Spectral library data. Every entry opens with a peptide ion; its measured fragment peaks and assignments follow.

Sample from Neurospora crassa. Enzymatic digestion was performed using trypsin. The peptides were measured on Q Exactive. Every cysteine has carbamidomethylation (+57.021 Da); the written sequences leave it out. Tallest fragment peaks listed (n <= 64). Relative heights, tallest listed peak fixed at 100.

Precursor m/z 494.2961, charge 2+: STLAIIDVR
102.055	5	?
104.054	8	?
110.072	43	?
115.087	4	?
116.071	19	?
119.050	4	?
120.081	8	?
127.087	5	?
129.103	17	?
130.086	12	?
136.076	24	?
143.082	11	?
147.113	13	?
155.082	7	?
156.077	7	?
157.134	12	?
158.093	6	y1-NH3
161.092	12	a2
167.082	19	?
169.134	11	?
171.077	15	b2-H2O
173.129	5	?
175.119	36	y1
183.149	8	?
185.093	18	?
185.129	10	?
185.165	4	?
187.144	7	?
189.087	13	b2
197.128	7	?
199.181	6	?
201.124	9	?
211.145	8	?
215.139	6	?
228.171	4	?
229.119	11	?
233.096	15	?
235.120	7	?
243.080	4	?
252.110	4	?
254.150	7	?
257.139	5	?
257.161	4	y2-NH3
261.090	6	?
274.188	100	y2
284.161	23	b3-H2O
285.134	6	?
298.212	4	internal LAI
302.173	7	b3
342.149	5	?
368.230	15	?
373.207	5	b4
385.257	28	?
389.216	10	y3
498.340	28	?
502.301	10	y4
609.370	5	?
615.382	22	y5
618.282	4	?
627.384	27	?
686.419	33	y6
726.456	17	?
727.449	5	?
799.504	14	y7
Chance of being right: 0.99

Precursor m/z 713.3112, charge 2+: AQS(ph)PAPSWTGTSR
101.072	2	Q immonium
112.051	10	?
129.103	3	?
136.062	13	?
139.087	5	?
141.103	11	internal PA-CO
152.057	19	?
157.097	6	internal PS-CO
159.093	4	W immonium
166.050	2	?
167.081	11	internal PS-H2O
169.098	11	internal PA
175.119	11	y1
183.077	19	b2-NH3
185.093	5	internal PS
198.088	4	?
200.103	25	b2
207.379	6	?
207.404	3	?
210.124	9	?
221.093	2	?
222.088	2	?
238.119	73	?
244.166	2	?
252.098	20	?
262.152	4	y2
265.058	5	internal S(ph)P
266.149	6	internal PAP
269.125	16	b3-H3PO4
278.115	5	?
297.168	5	?
302.705	5	?
312.050	5	?
321.157	2	?
323.136	4	?
336.095	8	internal S(ph)PA
349.151	6	?
366.179	4	b4-H3PO4
367.102	10	b3
392.195	3	?
409.223	2	?
420.224	9	y4
437.214	10	b5-H3PO4
446.220	24	y8²⁺
501.288	2	?
507.200	2	?
521.268	15	y5
524.246	3	?
564.778	5	y11-H3PO4²⁺
619.803	3	?
655.309	2	?
663.330	6	?
663.825	7	?
706.353	3	?
707.347	12	y6
794.377	12	y7
847.410	3	?
873.434	7	?
874.409	7	y8-NH3
891.433	100	y8
949.513	4	?
962.467	10	y9
1059.523	35	y10
1128.546	9	y11-H3PO4
Chance of being right: 0.99

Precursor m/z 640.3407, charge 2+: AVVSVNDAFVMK
102.055	5	?
104.053	6	M immonium
120.081	57	F immonium
129.066	13	?
129.103	48	y1-H2O
130.087	22	y1-NH3
136.076	7	?
143.118	94	a2
147.113	60	y1
159.113	18	?
169.097	6	?
171.113	70	b2
175.119	13	?
187.108	32	?
203.118	36	?
219.112	5	?
225.160	7	?
228.171	8	?
230.078	10	?
240.098	22	?
241.134	5	?
246.181	64	?
247.074	7	?
247.143	5	?
251.121	42	?
258.108	15	?
268.166	6	?
270.182	7	b3
278.154	18	y2
279.117	26	?
288.203	44	?
301.115	26	internal NDA
311.171	8	?
318.181	6	internal AFV
334.139	6	internal DAF
339.169	11	?
339.203	10	b4-H2O
361.208	21	?
377.222	20	y3
394.143	100	?
396.141	6	?
416.178	7	internal SVND
448.183	14	internal NDAF
465.215	8	?
469.203	9	?
470.192	3	?
487.211	5	?
492.248	8	?
524.294	12	y4
530.222	5	?
545.303	7	?
547.251	8	?
595.325	14	y5
616.277	10	?
634.281	4	?
692.374	11	?
710.351	8	y6
793.419	14	?
824.397	18	y7
923.457	7	y8
924.462	16	?
1010.496	17	y9
1023.518	8	?
1109.551	5	y10
Chance of being right: 0.99

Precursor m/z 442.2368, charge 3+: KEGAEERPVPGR
101.072	10	?
102.055	7	E immonium
110.072	37	?
112.087	6	R-NH3 immonium
115.087	7	?
127.087	2	?
129.066	2	?
129.103	100	?
130.087	3	?
136.076	9	?
147.113	3	?
155.081	2	?
157.134	36	?
158.092	3	y1-NH3
172.108	2	?
173.092	7	?
175.119	22	y1
183.077	6	?
185.129	10	?
187.071	2	?
197.130	2	?
201.087	8	?
207.112	2	?
212.140	3	?
215.139	2	?
225.099	6	?
230.151	14	a2
233.128	2	?
240.134	3	b2-H2O
312.168	3	y3-NH3
329.193	8	y3
341.211	6	y6²⁺
356.708	3	?
374.866	2	?
383.207	2	internal ERP
398.216	3	?
405.733	15	y7²⁺
421.731	3	?
436.245	7	?
484.747	2	?
493.270	13	?
506.800	2	?
507.298	3	?
511.262	6	?
525.317	16	y5
534.284	30	y10²⁺
537.267	2	?
539.264	3	?
543.252	2	?
571.322	2	?
571.819	3	?
584.317	16	?
585.312	2	?
589.798	8	y11-H2O²⁺
598.804	40	y11²⁺
603.795	4	?
615.355	3	?
666.302	2	?
667.320	3	?
694.401	2	?
712.411	70	?
793.430	2	y7-NH3
804.376	2	?
1152.725	2	?
Chance of being right: 0.99

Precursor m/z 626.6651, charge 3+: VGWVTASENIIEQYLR
101.071	10	Q immonium
102.055	14	E immonium
110.072	15	?
120.081	45	?
129.066	6	?
129.103	28	a2
130.065	13	?
132.081	6	?
136.076	37	Y immonium
143.118	8	?
145.098	6	internal TA-CO
157.097	9	b2
158.093	11	y1-NH3
159.092	87	W immonium
173.092	6	internal TA
175.119	56	y1
183.114	12	internal VT-H2O
184.073	31	?
187.087	13	?
197.129	7	?
199.181	7	?
200.139	11	internal NI-CO
201.124	11	internal VT
214.119	9	?
215.140	11	internal IE-CO
217.082	10	internal SE
228.135	8	internal NI
240.099	10	internal EQ-H2O
243.134	7	internal IE
244.112	17	?
249.160	8	?
258.111	10	internal EQ
258.160	7	?
270.109	6	?
271.177	10	y2-NH3
288.203	15	y2
293.212	9	?
331.124	10	internal SEN
343.177	32	b3
403.160	8	?
414.252	6	a4
426.211	9	?
442.246	9	b4
444.216	8	?
444.292	6	?
451.268	21	y3
458.273	6	?
497.245	9	?
515.257	7	?
557.375	7	?
561.315	6	y4-H2O
562.303	8	y4-NH3
579.327	48	y4
690.360	13	y5-H2O
691.355	8	?
702.386	6	?
708.369	100	y5
720.438	9	?
807.477	9	?
821.453	92	y6
839.461	9	?
934.539	10	y7
944.444	7	b9
993.545	7	?
Chance of being right: 0.99

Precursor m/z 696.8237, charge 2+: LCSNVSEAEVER
104.054	2	?
110.072	4	?
129.103	7	?
131.118	66	?
133.043	11	C(cam) immonium
136.076	9	?
147.113	2	?
157.062	5	?
157.134	11	?
158.093	2	y1-NH3
175.119	31	y1
183.113	11	?
184.073	2	internal SN-H2O
199.181	2	?
201.088	2	internal EA
202.082	12	internal SN
214.119	2	internal NV
217.082	2	internal SE
220.076	4	internal CS-CO
240.070	2	?
246.127	15	a2
248.071	10	internal CS
252.135	2	?
255.146	4	?
257.095	15	?
269.126	2	?
270.145	11	?
274.122	32	b2
278.154	2	?
283.142	4	internal SNV-H2O
287.136	3	y2-NH3
301.152	6	internal SNV
304.162	7	y2
344.103	5	internal CSN-H2O
361.156	4	b3
362.113	15	internal CSN
370.247	4	?
386.204	3	y3-NH3
403.230	13	y3
414.245	5	?
417.165	4	internal SEAE
429.195	2	internal EAEV
430.179	3	?
433.188	5	?
457.187	4	b4-H2O
461.181	6	internal CSNV
475.199	2	b4
510.267	6	?
532.277	8	y4
603.311	33	y5
714.337	2	y6-H2O
732.357	18	y6
801.374	3	y7-H2O
802.368	3	?
819.385	100	y7
918.454	24	y8
1015.471	5	y9-NH3
1022.499	2	?
1032.493	18	y9
1033.511	6	?
1101.519	5	y10-H2O
1102.506	7	y10-NH3
1119.528	69	y10
1279.554	4	y11
Chance of being right: 0.99